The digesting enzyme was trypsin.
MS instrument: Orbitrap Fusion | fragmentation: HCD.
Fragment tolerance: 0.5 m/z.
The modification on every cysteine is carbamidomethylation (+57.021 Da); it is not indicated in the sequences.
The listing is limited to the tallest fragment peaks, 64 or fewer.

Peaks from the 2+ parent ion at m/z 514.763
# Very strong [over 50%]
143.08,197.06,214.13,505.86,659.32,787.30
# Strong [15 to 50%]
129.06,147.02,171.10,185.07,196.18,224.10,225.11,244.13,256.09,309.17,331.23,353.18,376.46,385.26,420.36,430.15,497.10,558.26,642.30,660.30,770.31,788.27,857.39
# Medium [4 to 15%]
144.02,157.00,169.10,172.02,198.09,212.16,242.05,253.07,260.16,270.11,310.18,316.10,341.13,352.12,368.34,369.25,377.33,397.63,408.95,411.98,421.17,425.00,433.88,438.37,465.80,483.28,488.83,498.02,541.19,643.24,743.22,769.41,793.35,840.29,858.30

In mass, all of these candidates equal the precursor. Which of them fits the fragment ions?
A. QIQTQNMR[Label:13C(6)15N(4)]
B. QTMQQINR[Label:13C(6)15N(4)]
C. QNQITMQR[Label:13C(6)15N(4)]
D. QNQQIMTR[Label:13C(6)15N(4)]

Candidate A, QIQTQNMR[Label:13C(6)15N(4)]. Count of matched b and y ions: 7 for A, 3 for B, 1 for C and 2 for D.

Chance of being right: 0.99
Matched peaks:
505.86 → p-H2O++
787.30 → y_6+
659.32 → y_5+
214.13 → a_2+
788.27 → y_6+ isotope
185.07 → y_1+
430.15 → y_3+
558.26 → y_4+
770.31 → y_6-NH3+
660.30 → y_5+ isotope
224.10 → b_2-H2O+
353.18 → b_3-NH3+
242.05 → b_2+
316.10 → y_2+
541.19 → y_4-NH3+
352.12 → b_3-H2O+